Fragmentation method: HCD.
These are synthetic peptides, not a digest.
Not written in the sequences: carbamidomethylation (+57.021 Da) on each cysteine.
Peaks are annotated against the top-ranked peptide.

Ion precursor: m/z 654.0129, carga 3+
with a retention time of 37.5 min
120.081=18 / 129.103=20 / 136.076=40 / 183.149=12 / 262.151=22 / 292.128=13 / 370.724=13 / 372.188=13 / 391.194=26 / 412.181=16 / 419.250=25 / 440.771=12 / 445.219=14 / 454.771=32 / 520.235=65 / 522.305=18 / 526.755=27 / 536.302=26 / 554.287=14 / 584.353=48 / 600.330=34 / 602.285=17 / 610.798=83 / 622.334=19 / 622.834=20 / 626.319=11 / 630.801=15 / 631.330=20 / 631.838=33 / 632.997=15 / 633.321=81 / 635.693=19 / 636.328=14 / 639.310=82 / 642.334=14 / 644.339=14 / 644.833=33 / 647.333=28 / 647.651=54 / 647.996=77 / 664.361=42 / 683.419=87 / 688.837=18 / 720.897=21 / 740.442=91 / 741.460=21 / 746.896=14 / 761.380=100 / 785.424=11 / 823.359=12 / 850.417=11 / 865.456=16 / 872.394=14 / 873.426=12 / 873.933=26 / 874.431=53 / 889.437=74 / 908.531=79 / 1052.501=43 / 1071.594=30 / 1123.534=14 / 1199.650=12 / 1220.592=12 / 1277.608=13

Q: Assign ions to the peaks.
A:
262.151,y2
391.194,y3
520.235,y4
633.321,y5
761.380,y6
889.437,y7
445.219,y7^2
1052.501,y8
526.755,y8^2
1123.534,y9
1220.592,y10
610.798,y10^2
1277.608,y11
639.310,y11^2
688.837,y12^2
584.353,b6
683.419,b7
740.442,b8
370.724,b8^2
419.250,b9^2
908.531,b10
454.771,b10^2
1071.594,b11
536.302,b11^2
1199.650,b12
600.330,b12^2
664.361,b13^2
720.897,b14^2
785.424,b15^2
372.188,y6-18^2
602.285,y10-17^2
630.801,y11-17^2
292.128,internal YQ
136.076,immonium Y

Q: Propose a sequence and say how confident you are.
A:
1. SRLGGIVGPAYQQLEESR, probability 0.99